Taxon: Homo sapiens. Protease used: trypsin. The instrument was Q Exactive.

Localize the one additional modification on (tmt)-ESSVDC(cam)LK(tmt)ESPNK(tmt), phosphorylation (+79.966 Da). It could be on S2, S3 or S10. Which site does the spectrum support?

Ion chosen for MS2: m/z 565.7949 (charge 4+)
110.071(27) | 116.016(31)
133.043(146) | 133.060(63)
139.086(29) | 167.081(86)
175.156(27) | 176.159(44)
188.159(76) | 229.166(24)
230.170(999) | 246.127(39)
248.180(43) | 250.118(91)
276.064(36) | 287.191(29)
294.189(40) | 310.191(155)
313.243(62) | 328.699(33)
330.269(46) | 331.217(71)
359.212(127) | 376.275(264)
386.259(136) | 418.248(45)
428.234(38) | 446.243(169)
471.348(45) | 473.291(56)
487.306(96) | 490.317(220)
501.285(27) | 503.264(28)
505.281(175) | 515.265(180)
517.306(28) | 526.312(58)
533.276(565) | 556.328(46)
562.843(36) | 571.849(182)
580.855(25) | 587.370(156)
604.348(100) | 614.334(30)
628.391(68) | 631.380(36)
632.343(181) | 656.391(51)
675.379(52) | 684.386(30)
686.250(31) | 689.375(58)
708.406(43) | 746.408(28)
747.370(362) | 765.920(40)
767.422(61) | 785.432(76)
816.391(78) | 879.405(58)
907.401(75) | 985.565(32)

Modification at S10 explains b3 at 533.276, b4 at 632.343 and b5 at 747.370; modification at S3 does not. For b3 at 533.276, b4 at 632.343 and b5 at 747.370, S10 gives a match and placement on S2 gives none. The modification is assigned to S10: (tmt)-ESSVDC(cam)LK(tmt)ES(ph)PNK(tmt).

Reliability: firm
Interpreted peaks:
immonium C(cam): 133.04
tag ion: 230.17
int DC(cam): 276.06
y3++: 294.19
y4-H3PO4++: 328.70
a1: 331.22
b1: 359.21
y1: 376.28
a2: 418.25
b2-H2O: 428.23
b2: 446.24
int LK(tmt): 471.35
y2-NH3: 473.29
int K(tmt)E: 487.31
y2: 490.32
a3: 505.28
b3-H2O: 515.27
b3: 533.28
y6-H3PO4++: 571.85
y3: 587.37
a4: 604.35
b4-H2O: 614.33
y7-H3PO4++: 628.39
int C(cam)LK(tmt): 631.38
b4: 632.34
y4-H3PO4: 656.39
b8++: 689.38
y8-H3PO4++: 708.41
int DC(cam)LK(tmt): 746.41
b5: 747.37
y9-H3PO4++: 765.92
y5-H3PO4: 785.43
a6: 879.41
b6: 907.40